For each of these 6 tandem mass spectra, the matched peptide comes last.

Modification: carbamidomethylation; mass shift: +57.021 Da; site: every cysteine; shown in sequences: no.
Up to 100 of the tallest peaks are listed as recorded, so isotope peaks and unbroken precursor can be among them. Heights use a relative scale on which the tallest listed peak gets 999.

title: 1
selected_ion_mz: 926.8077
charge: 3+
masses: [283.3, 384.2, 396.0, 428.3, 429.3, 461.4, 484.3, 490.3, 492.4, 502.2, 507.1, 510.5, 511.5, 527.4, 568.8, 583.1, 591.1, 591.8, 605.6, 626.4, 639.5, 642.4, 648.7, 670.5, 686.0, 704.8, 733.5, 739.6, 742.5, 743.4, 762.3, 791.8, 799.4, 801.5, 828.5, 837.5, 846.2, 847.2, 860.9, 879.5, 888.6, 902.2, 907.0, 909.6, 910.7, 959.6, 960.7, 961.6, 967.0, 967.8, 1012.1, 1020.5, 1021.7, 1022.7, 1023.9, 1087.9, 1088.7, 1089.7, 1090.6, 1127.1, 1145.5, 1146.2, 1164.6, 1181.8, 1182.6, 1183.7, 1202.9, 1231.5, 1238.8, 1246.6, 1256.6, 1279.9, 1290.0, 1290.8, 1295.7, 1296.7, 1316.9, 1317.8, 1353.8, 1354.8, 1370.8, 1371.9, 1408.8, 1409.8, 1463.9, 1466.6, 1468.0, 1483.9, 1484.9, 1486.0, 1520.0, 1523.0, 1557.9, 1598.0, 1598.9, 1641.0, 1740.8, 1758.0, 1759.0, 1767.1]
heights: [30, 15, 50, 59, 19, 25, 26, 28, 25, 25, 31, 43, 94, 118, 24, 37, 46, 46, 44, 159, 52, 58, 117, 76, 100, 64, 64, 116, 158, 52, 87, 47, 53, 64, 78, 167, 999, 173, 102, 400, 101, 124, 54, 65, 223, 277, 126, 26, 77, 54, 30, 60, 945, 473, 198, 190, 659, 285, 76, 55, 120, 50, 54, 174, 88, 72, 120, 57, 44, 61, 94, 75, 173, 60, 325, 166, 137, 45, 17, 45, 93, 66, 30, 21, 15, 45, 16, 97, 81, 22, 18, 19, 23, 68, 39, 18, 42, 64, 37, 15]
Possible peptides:
#1 SLSSDDKIIEPANINCPGQIVVSGHK	very high, 99%
Chemical formula: C118H196N34O41S
Precursor neutral mass: 2777.401 Da
Annotation:
mz,ion
428.3,y4
429.3,y4+i
490.3,b5
511.5,y10(2+)
527.4,y5
626.4,y6
648.7,y12(2+)
686.0,b13(2+)
739.6,y7
742.5,b14(2+)
762.3,y14(2+)
799.4,b15(2+)
828.5,b8-H2O
846.2,y16(2+)
879.5,b16(2+)
910.7,y17(2+)
959.6,b9
960.7,b9+i
967.0,y18(2+)
1020.5,b19(2+)
1021.7,y10
1022.7,y10+i
1023.9,y19(2+)
1087.9,y20(2+)
1088.7,b10
1089.7,b10+i
1145.5,y21(2+)
1164.6,y11-NH3
1181.8,y11
1182.6,y11+i
1202.9,y22(2+)
1256.6,b12
1290.0,y24(2+)
1295.7,y12
1296.7,y12+i
1316.9,b25(2+)
1370.8,b13
1371.9,b13+i
1408.8,y13
1409.8,y13+i
1483.9,b14
1484.9,b14+i
1523.0,y14
1598.0,b15
1598.9,b15+i
1758.0,b16
1759.0,b16+i

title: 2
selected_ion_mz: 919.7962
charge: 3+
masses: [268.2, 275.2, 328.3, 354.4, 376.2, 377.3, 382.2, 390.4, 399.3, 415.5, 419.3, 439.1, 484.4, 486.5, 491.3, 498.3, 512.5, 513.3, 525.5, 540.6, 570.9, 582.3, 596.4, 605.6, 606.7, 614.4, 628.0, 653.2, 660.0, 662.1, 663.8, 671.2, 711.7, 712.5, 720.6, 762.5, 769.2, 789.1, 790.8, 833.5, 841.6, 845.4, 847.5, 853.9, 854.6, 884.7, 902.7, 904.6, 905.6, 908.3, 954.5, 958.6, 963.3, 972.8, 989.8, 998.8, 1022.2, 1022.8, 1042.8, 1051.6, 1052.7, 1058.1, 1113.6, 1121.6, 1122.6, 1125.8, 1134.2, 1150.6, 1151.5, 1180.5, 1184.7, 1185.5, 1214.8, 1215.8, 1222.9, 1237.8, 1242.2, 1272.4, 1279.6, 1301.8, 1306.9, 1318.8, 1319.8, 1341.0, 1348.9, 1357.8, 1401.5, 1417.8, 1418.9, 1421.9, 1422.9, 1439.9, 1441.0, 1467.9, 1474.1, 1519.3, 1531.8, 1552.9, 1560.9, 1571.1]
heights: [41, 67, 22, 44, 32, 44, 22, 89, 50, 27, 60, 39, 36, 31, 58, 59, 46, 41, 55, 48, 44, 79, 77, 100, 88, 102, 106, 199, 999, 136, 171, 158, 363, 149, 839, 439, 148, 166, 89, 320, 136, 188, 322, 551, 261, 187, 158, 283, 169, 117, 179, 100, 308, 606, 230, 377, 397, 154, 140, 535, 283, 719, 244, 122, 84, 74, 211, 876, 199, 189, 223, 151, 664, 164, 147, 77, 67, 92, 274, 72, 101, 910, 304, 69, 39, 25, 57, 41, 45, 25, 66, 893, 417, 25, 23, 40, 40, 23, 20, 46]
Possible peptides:
#1 GEIVIDRNNNTNVPGIFAAGDVTDQK	very high, 99%
Chemical formula: C117H189N35O42
From protein: Alkyl hydroperoxide reductase subunit F (ahpF, P66012)
Precursor neutral mass: 2756.367 Da
Annotation:
mz,ion
275.2,y2
390.4,y3
399.3,b4
491.3,y4
512.5,b5
660.0,y13(2+)
671.2,b12(2+)
720.6,b13(2+)
762.5,y7
769.2,b14(2+)
833.5,y8
853.9,b16(2+)
904.6,y9
905.6,y9+i
963.3,b18(2+)
989.8,b19-H2O(2+)
998.8,b19(2+)
1051.6,y10
1052.7,y10+i
1125.8,b10
1134.2,b22(2+)
1180.5,y22(2+)
1184.7,b23(2+)
1242.2,b24(2+)
1318.8,y13
1319.8,y13+i
1417.8,y14
1418.9,y14+i
1421.9,b13-H2O
1439.9,b13
1441.0,b13+i
1531.8,y15

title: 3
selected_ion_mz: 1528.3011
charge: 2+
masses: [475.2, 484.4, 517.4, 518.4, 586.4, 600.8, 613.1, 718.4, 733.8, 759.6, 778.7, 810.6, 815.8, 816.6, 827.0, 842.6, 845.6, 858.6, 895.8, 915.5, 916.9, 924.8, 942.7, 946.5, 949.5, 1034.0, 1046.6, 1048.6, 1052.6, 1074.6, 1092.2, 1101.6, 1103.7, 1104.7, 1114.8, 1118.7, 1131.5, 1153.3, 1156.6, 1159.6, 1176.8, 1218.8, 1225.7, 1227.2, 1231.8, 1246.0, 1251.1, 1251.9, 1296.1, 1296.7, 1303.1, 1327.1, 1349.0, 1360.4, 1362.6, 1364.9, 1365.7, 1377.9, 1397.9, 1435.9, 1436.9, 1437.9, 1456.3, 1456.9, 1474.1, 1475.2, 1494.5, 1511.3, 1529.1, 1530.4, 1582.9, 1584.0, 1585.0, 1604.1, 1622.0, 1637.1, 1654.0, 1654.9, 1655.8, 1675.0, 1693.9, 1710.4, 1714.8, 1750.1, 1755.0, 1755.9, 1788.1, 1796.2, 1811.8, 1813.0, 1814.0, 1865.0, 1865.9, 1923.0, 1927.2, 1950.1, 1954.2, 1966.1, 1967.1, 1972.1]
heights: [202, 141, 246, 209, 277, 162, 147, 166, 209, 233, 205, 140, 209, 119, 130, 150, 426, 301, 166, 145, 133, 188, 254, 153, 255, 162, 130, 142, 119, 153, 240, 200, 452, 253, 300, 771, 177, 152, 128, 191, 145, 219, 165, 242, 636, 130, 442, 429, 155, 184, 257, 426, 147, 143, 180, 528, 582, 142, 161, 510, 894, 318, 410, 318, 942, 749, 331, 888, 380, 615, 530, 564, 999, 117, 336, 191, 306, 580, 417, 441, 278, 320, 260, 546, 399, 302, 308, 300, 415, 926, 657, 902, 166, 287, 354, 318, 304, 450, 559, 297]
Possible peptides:
#1 LVVVGGGYIGSELGTAFANFGSEVTILEGAK	high, 90%
Chemical formula: C139H219N33O44
Precursor neutral mass: 3054.588 Da
Annotation:
mz,ion
517.4,y5
858.6,b9
942.7,y9-NH3
1046.6,y10
1103.7,y11
1104.7,y11+i
1364.9,y13
1435.9,y14
1582.9,y15
1584.0,y15+i
1654.0,y16
1755.0,y17
1755.9,y17+i
1788.1,b19-H2O

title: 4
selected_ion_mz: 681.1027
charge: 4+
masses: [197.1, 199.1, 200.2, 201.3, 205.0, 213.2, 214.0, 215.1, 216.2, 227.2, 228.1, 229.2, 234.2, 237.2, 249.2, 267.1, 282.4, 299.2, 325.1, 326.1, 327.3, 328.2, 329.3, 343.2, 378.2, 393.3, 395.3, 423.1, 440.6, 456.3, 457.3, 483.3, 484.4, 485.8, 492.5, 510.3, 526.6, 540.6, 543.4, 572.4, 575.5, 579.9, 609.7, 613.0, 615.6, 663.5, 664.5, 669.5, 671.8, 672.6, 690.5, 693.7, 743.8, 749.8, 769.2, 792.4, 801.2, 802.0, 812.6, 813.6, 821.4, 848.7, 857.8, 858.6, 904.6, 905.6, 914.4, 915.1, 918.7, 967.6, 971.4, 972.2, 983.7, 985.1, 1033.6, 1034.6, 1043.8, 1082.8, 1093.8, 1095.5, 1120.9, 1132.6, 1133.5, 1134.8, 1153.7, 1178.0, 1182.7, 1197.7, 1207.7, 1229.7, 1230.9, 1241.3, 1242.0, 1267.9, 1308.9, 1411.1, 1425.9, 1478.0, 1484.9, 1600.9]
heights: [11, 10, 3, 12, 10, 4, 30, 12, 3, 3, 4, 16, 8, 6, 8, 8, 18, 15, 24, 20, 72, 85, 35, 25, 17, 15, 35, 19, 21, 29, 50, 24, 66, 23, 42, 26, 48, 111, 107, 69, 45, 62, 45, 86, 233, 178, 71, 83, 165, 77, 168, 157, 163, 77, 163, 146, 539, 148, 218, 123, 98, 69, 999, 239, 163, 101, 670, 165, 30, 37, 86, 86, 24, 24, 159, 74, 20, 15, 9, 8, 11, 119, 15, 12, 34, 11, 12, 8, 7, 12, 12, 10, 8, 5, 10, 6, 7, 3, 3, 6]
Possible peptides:
#1 EHFPEVEVISGTATAGIPHAAFIAEK	high, 90%
Chemical formula: C124H189N31O38
From protein: Orotate phosphoribosyltransferase (pyrE, P65916)
Precursor neutral mass: 2720.382 Da
Annotation:
mz,ion
484.4,b8(2+)
492.5,y9(2+)
663.5,y13(2+) or b12(2+)
769.2,y16-H2O(2+)
792.4,b23(3+)
812.6,y17-H2O(2+)
821.4,y17(2+)
967.6,b8
1153.7,y11

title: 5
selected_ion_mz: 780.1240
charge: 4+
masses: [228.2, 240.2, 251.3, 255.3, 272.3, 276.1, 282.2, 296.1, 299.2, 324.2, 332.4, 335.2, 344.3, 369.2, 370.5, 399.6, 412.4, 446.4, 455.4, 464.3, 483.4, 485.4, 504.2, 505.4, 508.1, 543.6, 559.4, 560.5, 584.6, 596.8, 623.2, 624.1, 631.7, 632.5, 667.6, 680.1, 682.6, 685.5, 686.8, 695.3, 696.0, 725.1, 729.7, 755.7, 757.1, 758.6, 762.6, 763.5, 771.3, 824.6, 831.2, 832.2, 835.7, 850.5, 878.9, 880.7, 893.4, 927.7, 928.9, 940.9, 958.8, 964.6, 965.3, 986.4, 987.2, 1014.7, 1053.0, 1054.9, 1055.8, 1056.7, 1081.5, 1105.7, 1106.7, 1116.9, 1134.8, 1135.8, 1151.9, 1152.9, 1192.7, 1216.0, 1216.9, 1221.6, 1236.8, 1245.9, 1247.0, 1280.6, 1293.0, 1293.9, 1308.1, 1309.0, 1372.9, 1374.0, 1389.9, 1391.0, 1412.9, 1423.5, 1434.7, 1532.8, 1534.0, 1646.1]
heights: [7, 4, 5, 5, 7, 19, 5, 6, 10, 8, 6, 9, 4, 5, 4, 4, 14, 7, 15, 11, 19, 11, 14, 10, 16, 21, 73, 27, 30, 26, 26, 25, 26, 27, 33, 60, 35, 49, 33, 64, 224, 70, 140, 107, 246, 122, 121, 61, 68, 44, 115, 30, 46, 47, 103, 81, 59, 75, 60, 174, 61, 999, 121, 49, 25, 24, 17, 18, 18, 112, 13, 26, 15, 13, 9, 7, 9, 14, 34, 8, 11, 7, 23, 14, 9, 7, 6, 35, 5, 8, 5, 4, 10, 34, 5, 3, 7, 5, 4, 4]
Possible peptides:
#1 VKAGEYSDCHDADLVVICAGAAQKPGETR	very high, 99%
Chemical formula: C130H209N39O46S2
From protein: L-lactate dehydrogenase 1 (ldh1, A6QDL6)
Precursor neutral mass: 3116.467 Da
Annotation:
mz,ion
559.4,y5
560.5,y5+i
631.7,b11(2+)
680.1,y13(2+)
696.0,b19-H2O(3+)
725.1,b13(2+)
729.7,y14(2+)
757.1,y21(3+)
762.6,b22-H2O(3+)
831.2,b15(2+)
835.7,y16(2+)
850.5,b8
880.7,b16(2+)
940.9,y26(3+)
964.6,y27(3+)
986.4,y19(2+)
1014.7,y10

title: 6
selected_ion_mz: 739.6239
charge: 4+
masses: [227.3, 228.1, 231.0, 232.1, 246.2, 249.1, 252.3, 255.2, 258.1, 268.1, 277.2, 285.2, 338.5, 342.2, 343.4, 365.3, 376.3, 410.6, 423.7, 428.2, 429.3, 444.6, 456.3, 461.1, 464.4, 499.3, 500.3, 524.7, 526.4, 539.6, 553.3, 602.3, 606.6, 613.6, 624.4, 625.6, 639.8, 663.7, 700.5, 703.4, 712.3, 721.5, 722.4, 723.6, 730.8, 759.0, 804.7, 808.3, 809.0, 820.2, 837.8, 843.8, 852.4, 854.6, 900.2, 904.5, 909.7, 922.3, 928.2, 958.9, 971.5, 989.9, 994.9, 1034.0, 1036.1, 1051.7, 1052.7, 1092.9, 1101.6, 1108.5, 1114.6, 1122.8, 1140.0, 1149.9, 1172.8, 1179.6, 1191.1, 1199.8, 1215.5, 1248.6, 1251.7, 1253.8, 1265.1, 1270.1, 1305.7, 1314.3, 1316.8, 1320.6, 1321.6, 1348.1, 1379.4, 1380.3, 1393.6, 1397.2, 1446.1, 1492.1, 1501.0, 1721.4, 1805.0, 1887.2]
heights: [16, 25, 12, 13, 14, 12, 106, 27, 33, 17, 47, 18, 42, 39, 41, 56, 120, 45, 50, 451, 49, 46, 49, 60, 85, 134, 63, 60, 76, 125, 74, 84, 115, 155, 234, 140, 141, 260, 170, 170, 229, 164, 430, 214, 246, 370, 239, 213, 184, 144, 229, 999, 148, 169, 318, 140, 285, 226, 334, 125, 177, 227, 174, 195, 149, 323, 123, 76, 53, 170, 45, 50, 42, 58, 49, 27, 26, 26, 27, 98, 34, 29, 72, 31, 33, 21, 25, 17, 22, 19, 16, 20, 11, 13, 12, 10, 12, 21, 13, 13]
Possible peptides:
#1 FRDSVHSGMDALTVVSDVANIQNAPGVR	very high, 99%
Chemical formula: C125H203N39O42S
From protein: Ribonucleoside-diphosphate reductase (nrdE, A0A0H3KF30)
Precursor neutral mass: 2954.466 Da
Annotation:
mz,ion
428.2,y4
429.3,y4+i
499.3,y5
539.6,b15(3+)
602.3,b11(2+)
606.6,b17(3+)
613.6,y6
639.8,b18(3+)
663.7,b19(3+)
759.0,b14(2+)
808.3,b15(2+)
843.8,b24(3+)
852.4,b16(2+)
854.6,y8
909.7,b17(2+)
928.2,b27(3+)
958.9,b18(2+)
994.9,b19(2+)
1051.7,b20(2+)
1108.5,b21(2+)
1114.6,b10-H2O
1253.8,y12
1316.8,b12

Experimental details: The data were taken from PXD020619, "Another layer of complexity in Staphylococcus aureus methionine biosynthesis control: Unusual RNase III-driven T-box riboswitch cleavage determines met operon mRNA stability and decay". In terms of species, the sample is from Staphylococcus aureus subsp. aureus str. Newman. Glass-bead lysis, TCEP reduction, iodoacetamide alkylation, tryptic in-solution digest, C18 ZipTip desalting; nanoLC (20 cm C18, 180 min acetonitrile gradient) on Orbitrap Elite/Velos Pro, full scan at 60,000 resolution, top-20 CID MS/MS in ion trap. The protease here was trypsin. Fragment masses are of low resolution, good to about 0.5 m/z.